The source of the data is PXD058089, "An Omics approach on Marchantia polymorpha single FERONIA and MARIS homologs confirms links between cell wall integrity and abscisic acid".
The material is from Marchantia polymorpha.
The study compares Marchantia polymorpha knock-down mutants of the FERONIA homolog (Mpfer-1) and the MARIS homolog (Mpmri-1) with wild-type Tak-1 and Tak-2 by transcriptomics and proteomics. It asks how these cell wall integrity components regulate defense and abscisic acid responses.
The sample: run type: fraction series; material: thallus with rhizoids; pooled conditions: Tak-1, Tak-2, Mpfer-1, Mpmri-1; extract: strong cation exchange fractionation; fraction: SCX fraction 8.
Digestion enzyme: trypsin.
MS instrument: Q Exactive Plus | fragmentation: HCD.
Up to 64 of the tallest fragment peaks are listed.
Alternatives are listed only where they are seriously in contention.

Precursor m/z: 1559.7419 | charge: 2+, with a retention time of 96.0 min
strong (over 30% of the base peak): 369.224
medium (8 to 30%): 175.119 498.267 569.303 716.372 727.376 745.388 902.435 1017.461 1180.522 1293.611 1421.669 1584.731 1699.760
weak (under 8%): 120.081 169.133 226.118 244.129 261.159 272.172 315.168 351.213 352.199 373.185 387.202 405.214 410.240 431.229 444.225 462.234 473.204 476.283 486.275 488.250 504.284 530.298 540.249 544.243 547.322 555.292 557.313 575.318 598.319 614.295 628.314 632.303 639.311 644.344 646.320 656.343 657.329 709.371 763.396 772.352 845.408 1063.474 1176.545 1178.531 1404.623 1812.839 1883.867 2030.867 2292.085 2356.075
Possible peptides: {"LFGSVASTPVEM(ox)ALDYQLYDGEFAEPPR": 0.99}
Modifications: oxidation on M12 | Precursor error: +1.6 ppm | Share of listed intensity explained: 83% | Residues whose order the peaks leave open: L1-F2, G3-S4, S7-T8, P9-M12
Labelled peaks:
| m/z | ion |
|---|---|
| 120.081 | F immonium |
| 175.119 | y1 |
| 226.118 | internal GSV-18 |
| 244.129 | internal GSV |
| 261.159 | b2 |
| 272.172 | y2 |
| 315.168 | internal GSVA |
| 351.213 | y3-18 |
| 352.199 | y3-17 |
| 369.224 | y3 |
| 387.202 | b4-18 |
| 405.214 | b4 |
| 473.204 | internal PVEM(ox) |
| 476.283 | a5 |
| 486.275 | b5-18 |
| 498.267 | y4 |
| 504.284 | b5 |
| 544.243 | internal PVEM(ox)A |
| 547.322 | a6 |
| 557.313 | b6-18 |
| 569.303 | y5 |
| 575.318 | b6 |
| 644.344 | b7-18 |
| 657.329 | internal PVEM(ox)AL |
| 716.372 | y6 |
| 745.388 | b8-18 |
| 763.396 | b8 |
| 845.408 | y7 |
| 902.435 | y8 |
| 1017.461 | y9 |
| 1178.531 | y20^2+ |
| 1180.522 | y10 |
| 1293.611 | y11 |
| 1421.669 | y12 |
| 1584.731 | y13 |
| 1699.760 | y14 |
| 1812.839 | y15 |
| 1883.867 | y16 |
| 2292.085 | y20-64 |
| 2356.075 | y20 |